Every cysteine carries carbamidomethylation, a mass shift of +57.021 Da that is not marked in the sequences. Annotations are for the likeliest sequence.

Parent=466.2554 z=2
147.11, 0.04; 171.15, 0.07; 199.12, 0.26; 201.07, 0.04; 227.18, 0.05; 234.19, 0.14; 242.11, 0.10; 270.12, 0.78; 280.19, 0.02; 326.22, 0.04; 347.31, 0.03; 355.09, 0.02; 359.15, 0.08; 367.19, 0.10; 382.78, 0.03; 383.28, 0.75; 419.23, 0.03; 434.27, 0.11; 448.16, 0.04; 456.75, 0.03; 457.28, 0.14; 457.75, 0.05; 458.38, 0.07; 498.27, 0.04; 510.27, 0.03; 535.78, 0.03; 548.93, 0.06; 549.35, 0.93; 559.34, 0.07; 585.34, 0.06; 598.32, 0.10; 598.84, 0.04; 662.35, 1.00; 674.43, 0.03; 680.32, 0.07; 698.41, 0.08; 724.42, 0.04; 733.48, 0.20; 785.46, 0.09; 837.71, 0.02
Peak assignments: 147.11 y1 +K | 234.19 y2 +S | 347.31 y3 +I | 434.27 y4 +S | 549.35 y5 +D | 662.35 y6 +I | 733.48 y7 +A | 367.19 y7 2+ | 199.12 b2 +[+27.9949]-GL | 270.12 b3 +A | 383.28 b4 +I | 498.27 b5 +D | 585.34 b6 +S | 698.41 b7 +I | 785.46 b8 +S | 680.32 b7-H2O | 171.15 a2 | 242.11 a3 | 457.28 p-H2O 2+
Rank 1: [+27.9949]-GLAIDSISK
Confidence in the match: highly likely
Alternative assignments: none found
Modifications: formylation on the N-terminus
Chemical formula: C40H70N10O15
Calculated monoisotopic mass: 930.5022 Da
Precursor mass error: -6.4 ppm
Intensity explained: 84%
Cleavages seen: 7 of 8
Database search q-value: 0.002
Taxon: Prymnesium parvum
Measured neutral mass: 930.496 Da
Order not fixed by the main ion series: G1-L2

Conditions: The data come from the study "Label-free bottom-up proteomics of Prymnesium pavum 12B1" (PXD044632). This one is from Prymnesium parvum. Sample conditions: strain: 12B1; material: lyophilized cell pellet; extract: tryptic peptides (urea/SDS lysate). Proteins were subjected to digestion with trypsin. The instrument was Orbitrap Fusion, and the fragmentation method was CID. The fragment scans are low resolution (about ±0.5 m/z).